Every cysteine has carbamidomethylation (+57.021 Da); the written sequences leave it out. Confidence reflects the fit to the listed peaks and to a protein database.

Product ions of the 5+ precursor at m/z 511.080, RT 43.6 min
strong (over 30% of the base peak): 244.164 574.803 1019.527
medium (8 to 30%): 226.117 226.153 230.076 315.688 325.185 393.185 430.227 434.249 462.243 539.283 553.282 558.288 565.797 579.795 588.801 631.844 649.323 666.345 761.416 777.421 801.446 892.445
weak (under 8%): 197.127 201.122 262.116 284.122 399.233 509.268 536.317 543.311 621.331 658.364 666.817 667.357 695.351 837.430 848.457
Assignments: 197.127 -> int PV | 226.117 -> int PQ | 226.153 -> y2-18 | 230.076 -> int DGG | 244.164 -> y2 | 325.185 -> int PQV | 399.233 -> b3 | 462.243 -> int PQVH | 553.282 -> b10^2 | 558.288 -> int PVVFD | 574.803 -> y10-17^2 | 579.795 -> b11-18^2 | 588.801 -> b11^2 | 621.331 -> a5 | 631.844 -> y11^2 | 649.323 -> b5 | 658.364 -> int PQVHPV | 777.421 -> b6 | 801.446 -> y7 | 892.445 -> b7
Possible sequences:
* RIESYKDGGVAIPQVHPVVFDPK - 90%
Modifications: none
Bonds covered: 9 of 22
From protein: Carbonic anhydrase (ptca2, Q5W8G5)
Protein positions: 217-239
Taxon: Phaeodactylum tricornutum
Measured neutral mass: 2550.364 Da
Order taken from the database: R1-E3, S4-Y5, G8-V10, P13-H16, P17-D21, P22-K23

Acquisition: The sample is from Phaeodactylum tricornutum. The sample: material: cells. Protease used: trypsin. Spectra from Q Exactive Plus.